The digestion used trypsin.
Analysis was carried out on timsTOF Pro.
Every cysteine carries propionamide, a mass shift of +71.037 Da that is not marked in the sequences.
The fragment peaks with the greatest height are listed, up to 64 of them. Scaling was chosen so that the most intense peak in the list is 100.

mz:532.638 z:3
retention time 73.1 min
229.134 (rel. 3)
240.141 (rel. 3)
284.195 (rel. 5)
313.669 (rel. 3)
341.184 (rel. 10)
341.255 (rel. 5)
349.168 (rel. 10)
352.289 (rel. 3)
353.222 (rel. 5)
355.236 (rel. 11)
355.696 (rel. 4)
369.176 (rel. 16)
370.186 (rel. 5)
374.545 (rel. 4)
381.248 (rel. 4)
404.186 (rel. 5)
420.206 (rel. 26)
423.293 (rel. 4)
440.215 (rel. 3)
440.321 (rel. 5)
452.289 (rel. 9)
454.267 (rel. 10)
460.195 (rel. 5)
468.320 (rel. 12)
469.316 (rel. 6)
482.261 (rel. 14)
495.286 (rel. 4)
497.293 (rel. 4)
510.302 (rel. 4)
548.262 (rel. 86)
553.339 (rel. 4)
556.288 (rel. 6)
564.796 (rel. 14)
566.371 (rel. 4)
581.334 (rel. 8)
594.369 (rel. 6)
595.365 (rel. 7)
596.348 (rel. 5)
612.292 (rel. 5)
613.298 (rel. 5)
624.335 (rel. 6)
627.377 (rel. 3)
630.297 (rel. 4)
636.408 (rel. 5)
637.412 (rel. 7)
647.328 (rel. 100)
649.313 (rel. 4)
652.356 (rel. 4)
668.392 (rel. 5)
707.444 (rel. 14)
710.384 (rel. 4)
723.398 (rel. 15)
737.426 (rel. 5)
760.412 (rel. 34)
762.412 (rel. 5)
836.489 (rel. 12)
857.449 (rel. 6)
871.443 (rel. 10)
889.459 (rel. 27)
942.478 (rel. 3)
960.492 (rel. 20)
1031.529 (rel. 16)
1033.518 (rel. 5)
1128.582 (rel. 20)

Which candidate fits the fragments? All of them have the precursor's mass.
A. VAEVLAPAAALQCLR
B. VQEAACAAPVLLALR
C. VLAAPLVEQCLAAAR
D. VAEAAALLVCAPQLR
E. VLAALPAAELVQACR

E, VLAALPAAELVQACR. Matched b and y ion counts: 0 for A, 0 for B, 4 for C, 1 for D and 16 for E.

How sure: 0.99
Explained peaks: {"647.328": "y5", "548.262": "y4", "760.412": "y6", "889.459": "y7", "420.206": "y3", "1128.582": "y10", "960.492": "y8", "1031.529": "y9", "369.176": "PAAE internal", "707.444": "b8", "482.261": "PAAEL internal", "564.796": "y10(2+)", "836.489": "b9", "468.320": "b5", "355.236": "b4", "349.168": "y2", "871.443": "y7-H2O", "581.334": "PAAELV internal", "556.288": "y10-NH3(2+)", "440.321": "a5", "284.195": "b3", "636.408": "b7", "630.297": "y5-NH3", "942.478": "y8-H2O"}